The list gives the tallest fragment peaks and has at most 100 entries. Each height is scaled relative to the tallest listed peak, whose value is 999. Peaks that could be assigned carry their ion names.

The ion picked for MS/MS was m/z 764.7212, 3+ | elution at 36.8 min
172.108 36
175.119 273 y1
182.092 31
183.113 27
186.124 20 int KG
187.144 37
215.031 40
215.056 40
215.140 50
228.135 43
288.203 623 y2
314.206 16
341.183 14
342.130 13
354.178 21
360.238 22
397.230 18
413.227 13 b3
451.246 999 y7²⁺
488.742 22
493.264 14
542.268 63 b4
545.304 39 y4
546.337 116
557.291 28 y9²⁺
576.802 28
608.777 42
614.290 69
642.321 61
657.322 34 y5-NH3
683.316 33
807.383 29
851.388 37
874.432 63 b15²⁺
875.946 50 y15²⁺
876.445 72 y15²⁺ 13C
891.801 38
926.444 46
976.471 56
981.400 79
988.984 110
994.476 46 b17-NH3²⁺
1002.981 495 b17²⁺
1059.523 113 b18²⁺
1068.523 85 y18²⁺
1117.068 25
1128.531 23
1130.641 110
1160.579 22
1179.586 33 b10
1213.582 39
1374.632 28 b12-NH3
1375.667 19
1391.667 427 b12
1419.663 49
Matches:
- RQQEGFKGTFPDAREQEIR (confidence 0.90)
PTMs: none
Precursor error: +0.5 ppm
Matched intensity: 70%
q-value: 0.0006
Taxon: Mus musculus
Measured neutral mass: 2291.142 Da
Residues whose order the peaks leave open: G5-F10, P11-D12, A13-E15, Q16-E17

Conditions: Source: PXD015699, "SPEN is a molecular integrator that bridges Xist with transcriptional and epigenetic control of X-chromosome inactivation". The sample was taken from Mus musculus. Sample conditions: material: nuclear extract; extract: GFP-trap immunoprecipitate. Enzyme: trypsin. The peptide ions were fragmented by HCD; the mass spectrometer was Q Exactive HF-X.